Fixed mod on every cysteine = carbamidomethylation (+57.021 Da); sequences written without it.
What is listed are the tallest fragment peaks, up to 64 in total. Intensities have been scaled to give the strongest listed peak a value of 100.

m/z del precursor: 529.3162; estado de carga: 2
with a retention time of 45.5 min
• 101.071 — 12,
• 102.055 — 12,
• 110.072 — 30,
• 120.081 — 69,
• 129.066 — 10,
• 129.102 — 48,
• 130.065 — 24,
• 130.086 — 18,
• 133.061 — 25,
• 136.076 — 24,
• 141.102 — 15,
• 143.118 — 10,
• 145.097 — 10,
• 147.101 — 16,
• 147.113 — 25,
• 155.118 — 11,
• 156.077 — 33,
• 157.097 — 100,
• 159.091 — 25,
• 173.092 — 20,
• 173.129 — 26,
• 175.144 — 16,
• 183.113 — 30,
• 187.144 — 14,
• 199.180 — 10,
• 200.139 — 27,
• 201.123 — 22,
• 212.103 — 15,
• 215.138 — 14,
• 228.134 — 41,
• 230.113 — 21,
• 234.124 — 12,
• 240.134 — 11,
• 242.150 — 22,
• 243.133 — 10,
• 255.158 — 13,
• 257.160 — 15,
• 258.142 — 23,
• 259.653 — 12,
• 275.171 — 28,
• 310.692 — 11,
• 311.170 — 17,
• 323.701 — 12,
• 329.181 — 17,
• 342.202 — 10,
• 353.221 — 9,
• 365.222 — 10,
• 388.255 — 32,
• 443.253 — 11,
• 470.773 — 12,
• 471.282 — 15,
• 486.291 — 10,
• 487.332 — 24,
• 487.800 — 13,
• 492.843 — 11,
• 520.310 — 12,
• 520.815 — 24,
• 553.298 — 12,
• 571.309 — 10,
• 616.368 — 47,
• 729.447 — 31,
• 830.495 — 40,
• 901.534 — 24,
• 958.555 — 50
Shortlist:
  VGATLEVIQK	high, 99%
Modified residues: none; Molecular formula: C47H84N12O15; Calculated monoisotopic mass: 1056.6179 Da; Precursor error: -0.1 ppm; Backbone bonds with an ion: 9 of 9; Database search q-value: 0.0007
Interpreted peaks:
y1 147.113
y2 275.171
y3 388.255
y5 616.368
y6 729.447
y7 830.495
y8 901.534
y9 958.555
b2 157.097
b3 228.134
b4 329.181
b6 571.309
y1-NH3 130.086
y2-H2O 257.160
y2-NH3 258.142
y9-H2O 2+ 470.773
b4-H2O 311.170
b6-H2O 553.298
a2 129.102
a3 200.139
p-H2O 2+ 520.310
int(GA) 129.066
int(AT-CO) 145.097
int(AT) 173.092
int(TL-CO) 187.144
int(GAT-H2O) 212.103
int(TL) 215.138
int(GAT) 230.113
int(IQ) 242.150
int(LE) 243.133
int(LEV) 342.202
int(TLEV) 443.253
Q immonium 101.071
E immonium 102.055

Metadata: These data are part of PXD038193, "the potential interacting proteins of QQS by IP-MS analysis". Organism of origin: Arabidopsis thaliana. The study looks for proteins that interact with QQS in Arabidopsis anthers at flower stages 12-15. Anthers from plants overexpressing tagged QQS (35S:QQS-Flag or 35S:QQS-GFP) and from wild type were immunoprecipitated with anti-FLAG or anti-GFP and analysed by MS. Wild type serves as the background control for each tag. Experimental condition: material: anthers; time: flower stage 12-15; genotype: wild type; extract: anti-GFP immunoprecipitation. The peptides result from digestion with trypsin. The instrument was LTQ, and the fragmentation method was HCD.